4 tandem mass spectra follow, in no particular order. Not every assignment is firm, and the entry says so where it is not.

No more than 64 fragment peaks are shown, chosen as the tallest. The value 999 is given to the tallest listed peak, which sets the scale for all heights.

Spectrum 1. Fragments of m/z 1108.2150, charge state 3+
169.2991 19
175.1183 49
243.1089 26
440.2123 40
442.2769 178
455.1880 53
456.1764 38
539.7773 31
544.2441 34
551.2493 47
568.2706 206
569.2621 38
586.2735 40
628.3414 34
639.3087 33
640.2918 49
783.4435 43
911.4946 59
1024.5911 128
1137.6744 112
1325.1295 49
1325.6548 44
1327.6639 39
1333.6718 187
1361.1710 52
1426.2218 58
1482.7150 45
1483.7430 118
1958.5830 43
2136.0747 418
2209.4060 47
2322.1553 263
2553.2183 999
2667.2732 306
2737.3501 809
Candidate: ETGANLAICQWGFDDEANHLLLQNNLPAVR, 0.90
PTMs: none
Monoisotopic mass: 3321.6201 Da
Bonds covered: 12 of 29
Measured neutral mass: 3321.623 Da
Peak annotations:
- y1, 175.1183
- QN internal, 243.1089
- y4, 442.2769
- b5-H2O, 455.1880
- b5-NH3, 456.1764
- b6-H2O, 568.2706
- b6-NH3, 569.2621
- b6, 586.2735
- b7-H2O, 639.3087
- b7-NH3, 640.2918
- y7, 783.4435
- y8, 911.4946
- y9, 1024.5911
- y10, 1137.6744
- y23-NH3²⁺, 1325.1295
- y23²⁺, 1333.6718
- y26²⁺, 1482.7150
- y19, 2136.0747
- y20, 2322.1553
- y22, 2553.2183
- y24, 2737.3501

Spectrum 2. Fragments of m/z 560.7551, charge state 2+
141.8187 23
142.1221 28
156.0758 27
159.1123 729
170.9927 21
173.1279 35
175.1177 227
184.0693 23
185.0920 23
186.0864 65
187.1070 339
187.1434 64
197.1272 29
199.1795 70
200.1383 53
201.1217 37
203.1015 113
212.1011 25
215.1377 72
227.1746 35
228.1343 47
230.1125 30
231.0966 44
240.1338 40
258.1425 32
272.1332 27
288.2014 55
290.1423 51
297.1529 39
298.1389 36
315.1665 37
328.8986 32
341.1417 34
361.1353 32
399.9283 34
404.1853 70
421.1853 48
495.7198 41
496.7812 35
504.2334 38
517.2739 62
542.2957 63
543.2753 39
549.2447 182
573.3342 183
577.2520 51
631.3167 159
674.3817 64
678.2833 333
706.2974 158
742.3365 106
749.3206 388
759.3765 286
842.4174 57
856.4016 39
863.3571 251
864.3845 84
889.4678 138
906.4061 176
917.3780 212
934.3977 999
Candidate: ETMQNLNDR, 0.99
PTMs: none
Monoisotopic mass: 1119.4979 Da
Bonds covered: 7 of 8
Measured neutral mass: 1119.496 Da
Peak annotations:
- y1, 175.1177
- a2, 203.1015
- b2, 231.0966
- y2-H2O, 272.1332
- y2, 290.1423
- y3, 404.1853
- y4, 517.2739
- y5, 631.3167
- y6-NH3, 742.3365
- y6, 759.3765

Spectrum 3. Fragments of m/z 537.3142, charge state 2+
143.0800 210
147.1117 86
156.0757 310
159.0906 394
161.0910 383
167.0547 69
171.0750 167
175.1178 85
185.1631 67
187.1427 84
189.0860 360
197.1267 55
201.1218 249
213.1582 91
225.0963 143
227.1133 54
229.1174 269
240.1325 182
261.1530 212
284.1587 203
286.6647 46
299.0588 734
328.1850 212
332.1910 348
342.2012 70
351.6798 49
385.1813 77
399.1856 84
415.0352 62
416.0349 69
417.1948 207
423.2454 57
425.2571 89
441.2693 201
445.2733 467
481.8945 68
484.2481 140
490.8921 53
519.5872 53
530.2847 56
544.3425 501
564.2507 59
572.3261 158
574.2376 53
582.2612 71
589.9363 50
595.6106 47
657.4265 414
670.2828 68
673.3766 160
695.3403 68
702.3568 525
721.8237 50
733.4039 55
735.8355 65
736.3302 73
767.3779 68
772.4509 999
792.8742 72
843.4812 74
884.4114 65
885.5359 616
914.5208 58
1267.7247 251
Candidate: STLDIVLANK, 0.99
PTMs: none
Monoisotopic mass: 1072.6128 Da
Bonds covered: 8 of 9
Measured neutral mass: 1072.614 Da
Peak annotations:
- y1, 147.1117
- a2, 161.0910
- b2-H2O, 171.0750
- IV-CO internal, 185.1631
- b2, 189.0860
- LD-CO internal, 201.1218
- IV internal, 213.1582
- LD internal, 229.1174
- y2, 261.1530
- b3-H2O, 284.1587
- DIV internal, 328.1850
- y3, 332.1910
- LDI internal, 342.2012
- b4-H2O, 399.1856
- b4, 417.1948
- LDIV internal, 441.2693
- y4, 445.2733
- b5, 530.2847
- y5, 544.3425
- y6, 657.4265
- y7, 772.4509
- y8, 885.5359

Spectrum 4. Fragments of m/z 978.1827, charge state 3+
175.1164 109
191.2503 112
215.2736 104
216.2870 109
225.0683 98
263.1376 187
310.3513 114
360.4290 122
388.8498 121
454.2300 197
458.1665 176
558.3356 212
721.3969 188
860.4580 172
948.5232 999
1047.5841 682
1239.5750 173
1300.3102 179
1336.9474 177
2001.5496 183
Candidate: LMEPIYLVEIQCPEQVVGGIYGVLNR, 0.60; other, 0.40
Measured neutral mass: 2931.526 Da
Peak annotations:
- y1, 175.1164
- PEQV internal, 454.2300
- QCPE internal, 458.1665
- y5, 558.3356
- y6, 721.3969
- b7, 860.4580
- y9, 948.5232
- y10, 1047.5841

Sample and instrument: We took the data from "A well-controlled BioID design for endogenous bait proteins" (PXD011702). This sample is of Homo sapiens origin. Cleavage enzyme: trypsin. The spectra were recorded on Q Exactive. Charge deconvolution was applied to those fragments whose charge was readable.